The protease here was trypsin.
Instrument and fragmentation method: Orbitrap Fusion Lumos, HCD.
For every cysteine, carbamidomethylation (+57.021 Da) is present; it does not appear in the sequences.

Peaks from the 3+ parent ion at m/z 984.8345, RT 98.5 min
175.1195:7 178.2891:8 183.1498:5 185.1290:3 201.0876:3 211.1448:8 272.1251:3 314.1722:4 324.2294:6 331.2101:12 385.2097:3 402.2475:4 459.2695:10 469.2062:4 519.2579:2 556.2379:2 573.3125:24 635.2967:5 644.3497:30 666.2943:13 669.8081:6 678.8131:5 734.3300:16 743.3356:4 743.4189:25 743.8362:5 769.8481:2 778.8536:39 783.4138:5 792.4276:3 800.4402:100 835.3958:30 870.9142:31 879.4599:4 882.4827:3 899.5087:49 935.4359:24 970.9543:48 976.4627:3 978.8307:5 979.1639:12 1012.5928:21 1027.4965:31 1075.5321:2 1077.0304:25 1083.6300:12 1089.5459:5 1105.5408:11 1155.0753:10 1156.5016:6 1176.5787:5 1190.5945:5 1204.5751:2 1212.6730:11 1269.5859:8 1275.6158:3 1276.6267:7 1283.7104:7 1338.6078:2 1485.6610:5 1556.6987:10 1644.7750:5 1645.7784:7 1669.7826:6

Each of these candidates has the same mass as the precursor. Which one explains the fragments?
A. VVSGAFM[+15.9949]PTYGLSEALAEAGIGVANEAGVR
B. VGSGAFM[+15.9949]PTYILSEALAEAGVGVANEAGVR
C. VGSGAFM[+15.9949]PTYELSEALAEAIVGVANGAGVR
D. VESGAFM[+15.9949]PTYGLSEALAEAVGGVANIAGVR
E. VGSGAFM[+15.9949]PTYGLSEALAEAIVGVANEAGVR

VGSGAFM[+15.9949]PTYELSEALAEAIVGVANGAGVR, choice C. How many b and y ions does each candidate match? 3 for A, 5 for B, 20 for C, 12 for D and 5 for E.

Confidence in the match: 0.99
Assigned peaks:
* 175.1195 = y1
* 185.1290 = int(AL)
* 201.0876 = int(EA)
* 272.1251 = int(AEA)
* 314.1722 = int(EAL)
* 331.2101 = y3
* 385.2097 = int(EALA)
* 402.2475 = y4
* 459.2695 = y5
* 519.2579 = b6
* 573.3125 = y6
* 644.3497 = y7
* 666.2943 = b7
* 743.4189 = y8
* 783.4138 = y9-NH3
* 800.4402 = y9
* 882.4827 = y10-NH3
* 899.5087 = y10
* 978.8307 = precursor-H2O 3+
* 979.1639 = precursor-NH3 3+
* 1012.5928 = y11
* 1083.6300 = y12
* 1156.5016 = b11
* 1212.6730 = y13
* 1269.5859 = b12
* 1283.7104 = y14
* 1338.6078 = b13-H2O
* 1485.6610 = b14
* 1556.6987 = b15
* 1669.7826 = b16